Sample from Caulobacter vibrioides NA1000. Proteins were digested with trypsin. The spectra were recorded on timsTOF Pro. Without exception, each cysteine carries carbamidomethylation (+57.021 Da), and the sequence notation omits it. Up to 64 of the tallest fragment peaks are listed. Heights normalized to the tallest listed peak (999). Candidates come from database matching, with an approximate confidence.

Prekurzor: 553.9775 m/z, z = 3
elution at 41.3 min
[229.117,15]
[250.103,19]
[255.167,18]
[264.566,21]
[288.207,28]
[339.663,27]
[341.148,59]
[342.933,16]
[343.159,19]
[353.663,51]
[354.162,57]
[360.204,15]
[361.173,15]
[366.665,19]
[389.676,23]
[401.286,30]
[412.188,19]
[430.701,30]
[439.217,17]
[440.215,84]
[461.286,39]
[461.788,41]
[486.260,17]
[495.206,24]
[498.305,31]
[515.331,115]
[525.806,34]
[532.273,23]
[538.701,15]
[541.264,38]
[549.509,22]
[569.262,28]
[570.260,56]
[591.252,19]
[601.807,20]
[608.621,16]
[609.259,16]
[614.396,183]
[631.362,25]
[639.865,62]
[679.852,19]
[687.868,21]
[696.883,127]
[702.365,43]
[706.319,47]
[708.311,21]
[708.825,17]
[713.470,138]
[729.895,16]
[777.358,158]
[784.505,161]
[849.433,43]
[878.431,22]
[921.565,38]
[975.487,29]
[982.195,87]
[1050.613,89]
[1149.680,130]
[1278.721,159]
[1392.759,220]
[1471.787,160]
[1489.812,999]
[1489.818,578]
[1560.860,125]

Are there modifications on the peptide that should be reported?
No, none to report.

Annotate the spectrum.
288.207 y2 +LR, 401.286 y3 +L, 515.331 y4 +N, 614.396 y5 +V, 713.470 y6 +V, 784.505 y7 +A, 921.565 y8 +H, 461.286 y8++, 1050.613 y9 +E, 525.806 y9++, 1149.680 y10 +V, 1278.721 y11 +E, 639.865 y11++, 1392.759 y12 +N, 696.883 y12++, 1489.812 y13 +P, 1560.860 y14 +A, 498.305 y4-NH3, 687.868 y12-H2O++, 1471.787 y13-H2O, 229.117 internal EV, 341.148 internal PNE, 343.159 internal NEV, 440.215 internal PNEV, 706.319 internal PNEVEH, 461.788 y8++ 13C

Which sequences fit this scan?
VAPNEVEHAVVNLLR, 0.99

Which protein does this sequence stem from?
DEAD-box RNA helicase-like protein (CCNA_01546, A0A0H3C896), residues 225 to 239.

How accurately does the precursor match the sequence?
The theoretical m/z is 553.9774, which gives an error of +0.2 ppm.

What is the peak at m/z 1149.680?
The annotation at m/z 1149.680 is y10, which stands for the last 10 residues (VEHAVVNLLR), charge 1+.

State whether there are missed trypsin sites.
The peptide contains none.